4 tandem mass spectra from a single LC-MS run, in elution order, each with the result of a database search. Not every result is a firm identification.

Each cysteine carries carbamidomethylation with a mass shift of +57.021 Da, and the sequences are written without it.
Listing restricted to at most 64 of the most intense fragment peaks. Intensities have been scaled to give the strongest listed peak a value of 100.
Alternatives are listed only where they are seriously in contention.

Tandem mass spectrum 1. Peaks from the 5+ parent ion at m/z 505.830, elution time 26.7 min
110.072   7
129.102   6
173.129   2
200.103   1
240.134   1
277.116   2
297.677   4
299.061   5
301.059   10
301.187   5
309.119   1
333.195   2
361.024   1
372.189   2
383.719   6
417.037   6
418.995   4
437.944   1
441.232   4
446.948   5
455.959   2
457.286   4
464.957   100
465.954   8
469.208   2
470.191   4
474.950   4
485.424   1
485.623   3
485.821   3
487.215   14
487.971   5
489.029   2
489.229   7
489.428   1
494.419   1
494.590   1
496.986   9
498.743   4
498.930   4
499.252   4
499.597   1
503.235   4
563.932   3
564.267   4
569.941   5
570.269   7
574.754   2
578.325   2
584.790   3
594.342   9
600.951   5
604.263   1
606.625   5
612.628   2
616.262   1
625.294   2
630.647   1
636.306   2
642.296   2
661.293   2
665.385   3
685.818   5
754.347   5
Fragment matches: 301.187 y3 | 457.286 y4 | 594.342 y5 | 297.677 y5++ | 665.385 y6 | 333.195 y6++ | 383.719 y7++ | 441.232 y8++ | 498.743 y9++ | 584.790 y11++ | 642.296 y12++ | 685.818 y13++ | 754.347 y14++ | 503.235 y14+++ | 569.941 y16+++ | 372.189 b3 | 487.215 b4 | 129.102 y1-H2O | 240.134 b2-H2O | 469.208 b4-H2O | 470.191 b4-NH3 | 110.072 imm(H)
Top hit: KENDMAQ(deam)SLHSDTADDTAHRPGK
Confidence: 0.70
Alternatives: KENDMAQSLHSDTADDTAHRPGK via the M+1 peak (confidence 0.15)

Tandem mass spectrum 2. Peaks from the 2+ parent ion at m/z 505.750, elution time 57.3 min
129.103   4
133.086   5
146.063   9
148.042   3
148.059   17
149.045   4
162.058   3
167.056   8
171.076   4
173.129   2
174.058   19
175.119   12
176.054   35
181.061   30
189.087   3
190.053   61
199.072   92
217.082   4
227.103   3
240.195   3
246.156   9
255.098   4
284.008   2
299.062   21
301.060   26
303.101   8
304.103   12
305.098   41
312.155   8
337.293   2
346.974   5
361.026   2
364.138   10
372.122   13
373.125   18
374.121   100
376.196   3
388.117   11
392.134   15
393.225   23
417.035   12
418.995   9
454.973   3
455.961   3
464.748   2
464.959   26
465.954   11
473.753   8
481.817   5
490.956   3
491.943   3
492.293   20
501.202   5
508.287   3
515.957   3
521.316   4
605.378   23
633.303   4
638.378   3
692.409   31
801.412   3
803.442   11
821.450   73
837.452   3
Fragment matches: 175.119 y1 | 246.156 y2 | 393.225 y3 | 492.293 y4 | 605.378 y5 | 692.409 y6 | 821.450 y7 | 190.053 b1 | 376.196 y3-NH3 | 803.442 y7-H2O | 255.098 b2-CH4SO | 388.117 b3-H2O | 501.202 b4-H2O | 162.058 a1 | 473.753 precursor-CH4SO++
Top hit: (ac)-M(ox)ESLVFAR
Confidence: 0.90
Share of listed intensity explained: 32% | Residues the ladder does not order: none

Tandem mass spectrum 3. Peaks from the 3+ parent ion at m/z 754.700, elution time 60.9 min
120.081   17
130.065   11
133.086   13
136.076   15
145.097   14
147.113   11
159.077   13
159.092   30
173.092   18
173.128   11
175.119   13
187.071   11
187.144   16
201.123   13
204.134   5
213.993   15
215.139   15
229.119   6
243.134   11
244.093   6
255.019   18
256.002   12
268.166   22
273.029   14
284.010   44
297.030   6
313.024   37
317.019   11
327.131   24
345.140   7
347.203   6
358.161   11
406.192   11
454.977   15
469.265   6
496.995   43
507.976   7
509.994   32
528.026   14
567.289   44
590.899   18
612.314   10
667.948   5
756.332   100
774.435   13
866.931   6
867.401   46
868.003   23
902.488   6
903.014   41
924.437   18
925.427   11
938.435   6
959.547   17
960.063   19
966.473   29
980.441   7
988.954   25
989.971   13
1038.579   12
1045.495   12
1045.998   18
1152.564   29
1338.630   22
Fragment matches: 175.119 y1 | 347.203 y3 | 567.289 y5 | 867.401 y7 | 966.473 y8 | 1152.564 y9 | 1338.630 y10 | 866.931 y14++ | 988.954 y16++ | 1045.495 y17++ | 173.092 b2 | 924.437 b9 | 980.441 y16-NH3++ | 268.166 b3-H2O | 145.097 a2 | 358.161 LED internal | 136.076 imm(Y) | 159.092 imm(W) | 1045.998 y17++ M+1
Top hit: ATLEDVASHWWVNWGYATR
Confidence: 0.99
Share of listed intensity explained: 33% | Residues the ladder does not order: A1-T2, E4-D5, V6-H9, N13-W14, G15-Y16, A17-T18

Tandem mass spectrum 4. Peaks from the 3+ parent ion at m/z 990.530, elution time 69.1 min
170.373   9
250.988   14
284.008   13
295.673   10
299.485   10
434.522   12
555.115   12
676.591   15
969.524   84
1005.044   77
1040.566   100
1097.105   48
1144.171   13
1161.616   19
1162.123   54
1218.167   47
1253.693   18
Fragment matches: 969.524 y18++ | 1005.044 y19++ | 1040.566 y20++ | 1097.105 y21++ | 1161.616 y22++ | 1218.167 y23++ | 1253.693 y24++
Top hit: FSQTALELAAPTTFGSLDELAPPRPLAR
Confidence: 0.90
Share of listed intensity explained: 71% | Residues the ladder does not order: F1-T4, P11-R28

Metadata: Species: Homo sapiens. Digestion was done with trypsin. Tandem mass spectra were obtained by HCD.